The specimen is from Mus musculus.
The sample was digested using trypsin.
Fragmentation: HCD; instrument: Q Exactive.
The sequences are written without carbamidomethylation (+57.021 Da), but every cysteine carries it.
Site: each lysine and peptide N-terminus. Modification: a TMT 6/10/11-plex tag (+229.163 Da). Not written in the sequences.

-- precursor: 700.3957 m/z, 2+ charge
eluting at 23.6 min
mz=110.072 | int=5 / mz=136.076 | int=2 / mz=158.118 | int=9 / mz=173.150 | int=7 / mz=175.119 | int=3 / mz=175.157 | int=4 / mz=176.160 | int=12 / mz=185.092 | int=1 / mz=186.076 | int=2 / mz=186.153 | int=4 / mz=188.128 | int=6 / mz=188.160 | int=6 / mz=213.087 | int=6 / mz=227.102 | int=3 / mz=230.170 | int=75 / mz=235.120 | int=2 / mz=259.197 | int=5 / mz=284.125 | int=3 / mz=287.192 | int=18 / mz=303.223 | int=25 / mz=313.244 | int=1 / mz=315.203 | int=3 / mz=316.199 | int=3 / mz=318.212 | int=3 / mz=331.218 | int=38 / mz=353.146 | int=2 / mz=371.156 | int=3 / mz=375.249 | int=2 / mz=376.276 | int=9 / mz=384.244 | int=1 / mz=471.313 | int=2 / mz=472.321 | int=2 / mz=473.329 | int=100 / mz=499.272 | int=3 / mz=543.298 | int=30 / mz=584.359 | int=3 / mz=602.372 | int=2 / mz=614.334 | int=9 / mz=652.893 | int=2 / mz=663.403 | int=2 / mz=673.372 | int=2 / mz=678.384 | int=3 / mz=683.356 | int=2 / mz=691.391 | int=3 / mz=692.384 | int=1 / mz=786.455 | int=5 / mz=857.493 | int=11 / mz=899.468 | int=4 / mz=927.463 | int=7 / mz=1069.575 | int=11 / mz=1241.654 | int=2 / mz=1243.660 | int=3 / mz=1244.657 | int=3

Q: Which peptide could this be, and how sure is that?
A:
  TPDASPEPK 0.99

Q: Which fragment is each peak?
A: 376.276 [y_1 +K] | 473.329 [y_2 +P] | 602.372 [y_3 +E] | 786.455 [y_5 +SP] | 857.493 [y_6 +A] | 1069.575 [y_8 +PD] | 331.218 [b_1 +T] | 543.298 [b_3 +PD] | 614.334 [b_4 +A] | 927.463 [b_7 +SPE] | 584.359 [y_3-18] | 683.356 [b_5-18] | 303.223 [a_1] | 899.468 [a_7] | 691.391 [p-18(2+)] | 185.092 [SP internal] | 213.087 [PD internal] | 227.102 [PE internal] | 284.125 [PDA internal] | 371.156 [PDAS internal] | 230.170 [intact tag]

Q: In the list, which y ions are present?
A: y1, y2, y3, y5, y6 and y8.

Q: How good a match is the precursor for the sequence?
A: The calculated m/z comes out at 700.3953, for an error of +0.6 ppm.